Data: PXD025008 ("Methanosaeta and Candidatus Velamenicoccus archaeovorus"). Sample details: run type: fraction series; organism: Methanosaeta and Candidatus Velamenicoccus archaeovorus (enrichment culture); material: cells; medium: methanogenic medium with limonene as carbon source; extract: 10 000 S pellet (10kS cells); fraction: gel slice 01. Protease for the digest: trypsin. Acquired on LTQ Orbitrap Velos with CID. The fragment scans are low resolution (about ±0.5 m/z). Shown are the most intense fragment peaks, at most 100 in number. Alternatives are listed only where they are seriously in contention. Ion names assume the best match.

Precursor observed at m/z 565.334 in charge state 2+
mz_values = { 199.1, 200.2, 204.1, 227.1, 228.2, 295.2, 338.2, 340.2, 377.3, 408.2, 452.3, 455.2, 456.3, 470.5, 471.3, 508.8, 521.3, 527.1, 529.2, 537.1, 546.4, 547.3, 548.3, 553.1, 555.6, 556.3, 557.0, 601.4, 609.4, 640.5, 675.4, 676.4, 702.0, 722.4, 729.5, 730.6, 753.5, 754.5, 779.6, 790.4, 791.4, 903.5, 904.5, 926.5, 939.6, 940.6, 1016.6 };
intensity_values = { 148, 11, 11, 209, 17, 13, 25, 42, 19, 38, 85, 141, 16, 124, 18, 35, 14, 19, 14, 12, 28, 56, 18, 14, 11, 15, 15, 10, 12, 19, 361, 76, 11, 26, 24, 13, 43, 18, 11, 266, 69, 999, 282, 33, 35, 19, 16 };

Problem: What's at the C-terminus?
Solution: Lysine (K)

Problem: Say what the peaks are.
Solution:
y2	204.1
y4	408.2
y7	675.4
y7²⁺	338.2
y8	790.4
y9	903.5
y9²⁺	452.3
y10²⁺	508.8
b2	227.1
b3	340.2
b4	455.2
b6	609.4
b7	722.4
b9	926.5
a2	199.1
b4 13C	456.3
y7 13C	676.4
y8 13C	791.4
y9 13C	904.5

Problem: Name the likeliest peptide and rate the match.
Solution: IIIDPGIGFGK (99%)

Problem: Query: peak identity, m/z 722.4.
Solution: Ion b7 is the peak at m/z 722.4: the first 7 residues (IIIDPGI), charge 1+.

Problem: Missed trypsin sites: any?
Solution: No missed sites.